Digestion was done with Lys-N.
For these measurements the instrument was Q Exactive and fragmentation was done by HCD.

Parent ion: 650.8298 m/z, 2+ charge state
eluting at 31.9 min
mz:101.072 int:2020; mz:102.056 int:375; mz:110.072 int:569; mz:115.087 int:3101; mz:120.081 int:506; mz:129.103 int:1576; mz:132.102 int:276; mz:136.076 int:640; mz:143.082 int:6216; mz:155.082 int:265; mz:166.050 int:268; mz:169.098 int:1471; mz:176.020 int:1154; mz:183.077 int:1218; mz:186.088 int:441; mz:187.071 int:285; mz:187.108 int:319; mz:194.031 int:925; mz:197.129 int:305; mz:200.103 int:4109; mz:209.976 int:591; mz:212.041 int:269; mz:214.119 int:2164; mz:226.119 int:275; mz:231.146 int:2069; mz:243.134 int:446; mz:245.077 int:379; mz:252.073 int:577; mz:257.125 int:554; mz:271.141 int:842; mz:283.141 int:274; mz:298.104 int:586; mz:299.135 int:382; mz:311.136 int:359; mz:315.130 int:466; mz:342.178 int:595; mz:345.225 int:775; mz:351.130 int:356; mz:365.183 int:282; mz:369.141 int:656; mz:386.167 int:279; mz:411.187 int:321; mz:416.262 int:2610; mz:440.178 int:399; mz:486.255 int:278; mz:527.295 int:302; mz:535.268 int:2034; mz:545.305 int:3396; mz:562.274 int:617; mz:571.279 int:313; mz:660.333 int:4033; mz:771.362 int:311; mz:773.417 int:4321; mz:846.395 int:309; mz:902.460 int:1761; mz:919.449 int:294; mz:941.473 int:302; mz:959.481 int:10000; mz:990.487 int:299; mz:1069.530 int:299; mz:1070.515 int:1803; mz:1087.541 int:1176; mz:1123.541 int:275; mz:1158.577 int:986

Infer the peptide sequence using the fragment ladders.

Neutral mass 1299.645 Da (precursor m/z 650.8298, 2+).

The y ions, taken from the C-terminus, build up from water plus a proton (19.018):
y1 132.102: +113.084 = L/I
y3 345.225: +213.123 = a gap consistent with G + R, or N + V
y4 416.262: +71.037 = A
y5 545.305: +129.043 = E
y6 660.333: +115.028 = D
y7 773.417: +113.084 = L/I
y8 902.460: +129.043 = E
y9 959.481: +57.021 = G
y10 1087.541: +128.060 = Q
y11 1158.577: +71.036 = A
End of the y ladder to MH+: 142.08 = maybe A + A

b series, N-terminal residue first, counted from a proton (1.007):
b2 143.082: +142.075 = maybe A + A
b3 214.119: +71.037 = A
b4 342.178: +128.059 = Q

Result: <142.075>AQGELDEA<213.123>L, incomplete where a mass is shown. L = Leu or Ile.

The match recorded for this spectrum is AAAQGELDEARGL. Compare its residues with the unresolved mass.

142.075 = AA (calculated 142.074)
213.123 = RG (calculated 213.123)
Calculated mass 1299.642 Da; observed 1299.645 Da.

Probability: 0.99
Explained peaks: 101.072 imm Q | 102.056 imm E | 115.087 a2 | 132.102 y1 | 143.082 b2 | 186.088 internal QG | 187.071 internal GE | 200.103 internal AQ | 214.119 b3 | 243.134 internal EL | 245.077 internal DE | 257.125 internal AQG | 271.141 internal AAQ | 315.130 internal QGE | 342.178 b4 | 345.225 y3 | 386.167 internal AQGE | 416.262 y4 | 527.295 y5-18 | 535.268 y10-18^2 | 545.305 y5 | 571.279 y11-17^2 | 660.333 y6 | 773.417 y7 | 902.460 y8 | 941.473 y9-18 | 959.481 y9 | 1069.530 y10-18 | 1070.515 y10-17 | 1087.541 y10 | 1158.577 y11